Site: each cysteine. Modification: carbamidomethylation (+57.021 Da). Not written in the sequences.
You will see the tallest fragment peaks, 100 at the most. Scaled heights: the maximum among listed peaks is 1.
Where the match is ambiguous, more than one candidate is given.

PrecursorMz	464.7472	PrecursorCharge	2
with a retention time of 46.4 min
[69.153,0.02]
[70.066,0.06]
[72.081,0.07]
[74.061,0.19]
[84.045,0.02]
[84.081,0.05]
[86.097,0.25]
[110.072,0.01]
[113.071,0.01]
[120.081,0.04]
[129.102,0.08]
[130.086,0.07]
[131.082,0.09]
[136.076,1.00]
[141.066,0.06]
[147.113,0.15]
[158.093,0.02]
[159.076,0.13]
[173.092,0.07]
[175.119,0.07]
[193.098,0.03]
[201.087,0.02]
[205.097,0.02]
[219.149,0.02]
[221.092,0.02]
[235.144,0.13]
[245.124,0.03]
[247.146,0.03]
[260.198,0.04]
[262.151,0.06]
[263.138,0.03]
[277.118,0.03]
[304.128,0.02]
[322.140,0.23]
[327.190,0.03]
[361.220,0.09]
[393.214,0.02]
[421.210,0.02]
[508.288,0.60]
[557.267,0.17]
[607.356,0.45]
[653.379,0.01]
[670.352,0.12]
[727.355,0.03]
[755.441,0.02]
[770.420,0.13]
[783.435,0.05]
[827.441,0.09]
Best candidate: TGYVFVSR, confident
Modified residues: none
Chemical formula: C43H65N11O12
Theoretical neutral mass: 927.4814 Da
Precursor mass error: -1.7 ppm
Share of listed intensity explained: 74%
Order not shown by the fragments: none
Identified fragments: 175.119 y1 +R, 262.151 y2 +S, 361.220 y3 +V, 508.288 y4 +F, 607.356 y5 +V, 770.420 y6 +Y, 827.441 y7 +G, 159.076 b2 +TG, 322.140 b3 +Y, 421.210 b4 +V, 158.093 y1-17, 245.124 y2-17, 141.066 b2-18, 304.128 b3-18, 74.061 a1, 131.082 a2, 393.214 a4, 193.098 int. GY-28, 219.149 int. VF-28, 221.092 int. GY, 235.144 int. YV-28, 247.146 int. VF, 263.138 int. YV, 72.081 V immonium, 120.081 F immonium, 136.076 Y immonium

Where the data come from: Material from Methylocystis hydrogenophila was analysed. Sample conditions: strain: SC2; material: cells. enzyme=trypsin. Run on Q Exactive.